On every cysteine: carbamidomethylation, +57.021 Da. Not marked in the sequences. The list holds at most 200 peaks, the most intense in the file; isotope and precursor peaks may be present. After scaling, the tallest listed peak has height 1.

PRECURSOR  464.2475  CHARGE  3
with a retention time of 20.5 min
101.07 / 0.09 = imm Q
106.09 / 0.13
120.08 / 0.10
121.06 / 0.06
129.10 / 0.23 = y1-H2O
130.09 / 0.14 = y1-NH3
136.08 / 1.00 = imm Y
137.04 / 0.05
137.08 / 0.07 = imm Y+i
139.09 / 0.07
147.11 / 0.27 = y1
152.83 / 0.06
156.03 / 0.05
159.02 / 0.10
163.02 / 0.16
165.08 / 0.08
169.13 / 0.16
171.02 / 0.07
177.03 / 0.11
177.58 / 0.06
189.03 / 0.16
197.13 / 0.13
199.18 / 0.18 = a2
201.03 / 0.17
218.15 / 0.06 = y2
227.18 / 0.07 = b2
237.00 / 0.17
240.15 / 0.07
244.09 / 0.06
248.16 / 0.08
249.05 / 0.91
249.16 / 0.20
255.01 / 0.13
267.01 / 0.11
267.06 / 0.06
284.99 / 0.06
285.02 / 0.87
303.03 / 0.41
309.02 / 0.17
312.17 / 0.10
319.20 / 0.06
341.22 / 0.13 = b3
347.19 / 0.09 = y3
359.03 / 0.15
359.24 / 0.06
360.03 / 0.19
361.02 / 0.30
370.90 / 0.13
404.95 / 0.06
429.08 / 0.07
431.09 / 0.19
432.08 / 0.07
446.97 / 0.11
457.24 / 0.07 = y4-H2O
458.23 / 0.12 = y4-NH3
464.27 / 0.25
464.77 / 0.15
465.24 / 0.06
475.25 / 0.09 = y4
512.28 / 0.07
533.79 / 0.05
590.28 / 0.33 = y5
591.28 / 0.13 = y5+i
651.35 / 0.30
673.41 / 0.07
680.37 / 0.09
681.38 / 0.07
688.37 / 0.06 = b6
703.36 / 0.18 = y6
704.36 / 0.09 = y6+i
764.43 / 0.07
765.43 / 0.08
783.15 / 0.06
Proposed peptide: ILNPSYLDQEAK
Conf.: almost certain, 99%
Elemental formula: C62H99N15O21 | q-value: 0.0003 | Order not fixed by the main ion series: P4-Y6

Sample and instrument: Sample details: organism: Arabidopsis thaliana; strain: Columbia; material: native 2D gel piece of submerged culture medium; genotype: wild type; medium: B5 liquid medium with 1% sucrose; extract: in-gel Lys-C/trypsin digest. For digestion, trypsin was used. Data were collected with HCD fragmentation on Q Exactive.